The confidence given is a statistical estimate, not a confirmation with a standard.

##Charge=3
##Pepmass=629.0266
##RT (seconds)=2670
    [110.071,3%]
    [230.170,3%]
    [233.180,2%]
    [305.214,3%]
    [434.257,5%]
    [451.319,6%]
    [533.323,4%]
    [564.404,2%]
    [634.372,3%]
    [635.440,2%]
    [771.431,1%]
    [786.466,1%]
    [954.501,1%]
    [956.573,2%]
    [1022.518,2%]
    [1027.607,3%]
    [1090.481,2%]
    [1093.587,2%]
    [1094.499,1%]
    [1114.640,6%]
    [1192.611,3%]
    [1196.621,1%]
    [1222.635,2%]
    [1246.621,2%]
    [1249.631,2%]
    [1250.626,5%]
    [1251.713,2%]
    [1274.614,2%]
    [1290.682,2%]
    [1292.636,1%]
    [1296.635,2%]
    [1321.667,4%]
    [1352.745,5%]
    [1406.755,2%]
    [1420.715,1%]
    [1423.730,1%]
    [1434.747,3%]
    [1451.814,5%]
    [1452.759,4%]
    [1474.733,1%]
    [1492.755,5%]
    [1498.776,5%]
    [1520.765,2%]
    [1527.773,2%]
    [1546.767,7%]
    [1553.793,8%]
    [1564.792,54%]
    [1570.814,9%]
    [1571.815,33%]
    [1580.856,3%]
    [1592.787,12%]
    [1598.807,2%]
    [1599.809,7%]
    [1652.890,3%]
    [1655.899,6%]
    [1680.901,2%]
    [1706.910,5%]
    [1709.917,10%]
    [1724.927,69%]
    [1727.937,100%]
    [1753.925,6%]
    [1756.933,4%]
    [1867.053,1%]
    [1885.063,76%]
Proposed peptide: (+304.21)-EVTHSAAVEALK(+304.21) plus a sodium ion in place of a proton (+21.982 Da), site not determined
Confidence in the match: possible, 40%
Competing matches: other (possible, 60%)
Precursor neutral mass: 1884.058 Da
Fragment ions: Imm-H at 110.071, cleaved tag at 305.214, b1 at 434.257, y1 at 451.319, b2 at 533.323, y2 at 564.404, b3 at 634.372, y3 at 635.440, b4 at 771.431, y4 at 786.466, y6 at 956.573, y7 at 1027.607, y8 at 1114.640, a9 at 1222.635, b9 at 1250.626, b10 at 1321.667, y10 at 1352.745, a11 at 1406.755, b11 at 1434.747, y11 at 1451.814, p at 1885.063

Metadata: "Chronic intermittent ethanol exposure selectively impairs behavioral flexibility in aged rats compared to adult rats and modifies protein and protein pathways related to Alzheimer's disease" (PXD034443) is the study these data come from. The specimen is from Rattus norvegicus. Conditions of this sample: material: hippocampus; time: aged (70 weeks old at start); tmt mix: ethanol gavage and water gavage rats; fraction: 22. Protein cleavage by trypsin. MS instrument: Q Exactive HF.